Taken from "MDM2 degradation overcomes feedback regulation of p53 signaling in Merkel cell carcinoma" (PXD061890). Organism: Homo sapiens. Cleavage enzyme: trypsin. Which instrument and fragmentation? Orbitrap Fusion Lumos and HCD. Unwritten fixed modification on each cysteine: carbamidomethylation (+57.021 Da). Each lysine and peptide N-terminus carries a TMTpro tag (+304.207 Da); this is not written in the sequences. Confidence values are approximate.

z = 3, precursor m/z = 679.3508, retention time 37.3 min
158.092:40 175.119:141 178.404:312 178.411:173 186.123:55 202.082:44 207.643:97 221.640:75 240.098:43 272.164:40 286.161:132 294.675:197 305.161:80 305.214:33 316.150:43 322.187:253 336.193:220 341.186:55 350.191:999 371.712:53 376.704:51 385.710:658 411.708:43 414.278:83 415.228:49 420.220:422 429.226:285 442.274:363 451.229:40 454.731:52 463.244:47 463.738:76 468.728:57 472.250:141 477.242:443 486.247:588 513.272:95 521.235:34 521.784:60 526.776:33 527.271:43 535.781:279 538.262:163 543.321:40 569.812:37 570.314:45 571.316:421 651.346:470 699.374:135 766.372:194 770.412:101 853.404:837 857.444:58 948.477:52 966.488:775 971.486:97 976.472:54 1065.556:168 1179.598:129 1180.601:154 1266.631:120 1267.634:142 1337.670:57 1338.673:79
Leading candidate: HEQASNVLSDISEFR
ID confidence: firm
Modifications: only the fixed ones; Calculated monoisotopic mass: 2035.0295 Da; Explained intensity: 83%; Backbone bonds with an ion: 14 of 14; Protein: THO complex subunit 2 (THOC2, Q8NI27); Location: 63-77; Taxon: Homo sapiens; Precursor neutral mass: 2035.031 Da; Residues whose order the peaks leave open: none
Ion assignments:
158.092: y1-NH3
175.119: y1
202.082: internal SN
221.640: b1++
286.161: b2++
305.161: y2-NH3
305.214: intact tag
316.150: internal LSD
322.187: y2
341.186: b3-H2O++
350.191: b3++
376.704: b4-H2O++
385.710: b4++
414.278: a1
420.220: b5-H2O++
429.226: b5++
442.274: b1
451.229: y3
477.242: b6-H2O++
486.247: b6++
521.235: y4-NH3
526.776: b7-H2O++
527.271: b7-NH3++
535.781: b7++
538.262: y4
543.321: a2
571.316: b2
651.346: y5
699.374: b3
766.372: y6
770.412: b4
853.404: y7
857.444: b5
948.477: y8-H2O
966.488: y8
971.486: b6
1065.556: y9
1179.598: y10
1180.601: y10 iso1
1266.631: y11
1267.634: y11 iso1
1337.670: y12
1338.673: y12 iso1